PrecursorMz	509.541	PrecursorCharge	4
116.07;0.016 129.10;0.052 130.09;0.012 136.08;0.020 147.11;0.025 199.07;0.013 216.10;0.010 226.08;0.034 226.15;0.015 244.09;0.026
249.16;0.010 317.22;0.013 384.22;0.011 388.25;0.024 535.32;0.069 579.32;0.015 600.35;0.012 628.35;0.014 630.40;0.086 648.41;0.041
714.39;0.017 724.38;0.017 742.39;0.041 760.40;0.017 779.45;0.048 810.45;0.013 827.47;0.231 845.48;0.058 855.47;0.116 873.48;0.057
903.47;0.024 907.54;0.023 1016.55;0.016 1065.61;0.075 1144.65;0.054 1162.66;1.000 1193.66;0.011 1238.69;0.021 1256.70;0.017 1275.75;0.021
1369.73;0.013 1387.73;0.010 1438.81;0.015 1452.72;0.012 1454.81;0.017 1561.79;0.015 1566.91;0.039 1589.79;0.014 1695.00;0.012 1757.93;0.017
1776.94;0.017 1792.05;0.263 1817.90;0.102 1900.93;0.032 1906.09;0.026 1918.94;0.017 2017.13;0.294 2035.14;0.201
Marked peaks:
147.11 → y1+ +K
317.22 → y3+ +GL
388.25 → y4+ +A
535.32 → y5+ +F
648.41 → y6+ +I
779.45 → y7+ +M
907.54 → y8+ +K
1065.61 → y10+ +GT
1162.66 → y11+ +P
1275.75 → y12+ +I
1438.81 → y13+ +Y
1566.91 → y14+ +K
1695.00 → y15+ +K
1792.05 → y16+ +P
1906.09 → y17+ +N
244.09 → b2+ +EN
760.40 → b6+
873.48 → b7+ +I
1256.70 → b11+
1387.73 → b12+ +M
129.10 → y1-H2O+
130.09 → y1-NH3+
1144.65 → y11-H2O+
226.08 → b2-H2O+
579.32 → b5-H2O+
742.39 → b6-H2O+
855.47 → b7-H2O+
1238.69 → b11-H2O+
1369.73 → b12-H2O+
1757.93 → b16-H2O+
216.10 → a2+
845.48 → a7+
2035.14 → p+
226.15 → internal PK
384.22 → internal PGTK
628.35 → internal PGTKMI
630.40 → internal PKKYI
136.08 → imm Y
Peptide: ENPKKYIPGTKMIFAGLK
How sure: tentative, 50%
Other contenders: ENPKKYIPGTKMIFAGIK (tentative, 50%)
Neutral mass: 2034.135 Da

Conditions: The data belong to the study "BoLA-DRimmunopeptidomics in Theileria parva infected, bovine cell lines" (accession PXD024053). Biological source: Bos taurus. Enzyme field: none; sample not digested.